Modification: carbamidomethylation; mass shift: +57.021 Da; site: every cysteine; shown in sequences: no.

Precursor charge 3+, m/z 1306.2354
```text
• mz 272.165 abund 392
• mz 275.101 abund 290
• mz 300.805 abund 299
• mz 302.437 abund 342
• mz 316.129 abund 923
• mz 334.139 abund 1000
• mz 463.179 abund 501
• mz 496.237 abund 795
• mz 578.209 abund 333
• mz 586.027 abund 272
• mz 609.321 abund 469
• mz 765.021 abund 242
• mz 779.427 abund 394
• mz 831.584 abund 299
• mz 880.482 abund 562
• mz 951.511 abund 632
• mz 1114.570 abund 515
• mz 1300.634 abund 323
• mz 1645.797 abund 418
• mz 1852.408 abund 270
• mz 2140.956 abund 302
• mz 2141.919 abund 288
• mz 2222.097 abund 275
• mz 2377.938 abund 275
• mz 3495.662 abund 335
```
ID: (ac)-YQEDTCYGDAGSAFAVHDLEEDTWYATGILSFDK, weak
Marked peaks: 334.139 b2, 316.129 b2-H2O, 496.237 y4, 951.511 y9, 880.482 y8, 1114.570 y10, 463.179 b3, 609.321 y5, 1645.797 y14, 779.427 y7, 578.209 b4, 1300.634 y11

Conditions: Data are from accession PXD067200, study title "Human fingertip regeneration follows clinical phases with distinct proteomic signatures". The biological material was derived from Homo sapiens. Proteins were cut into peptides with trypsin. Instrument | Q Exactive HF.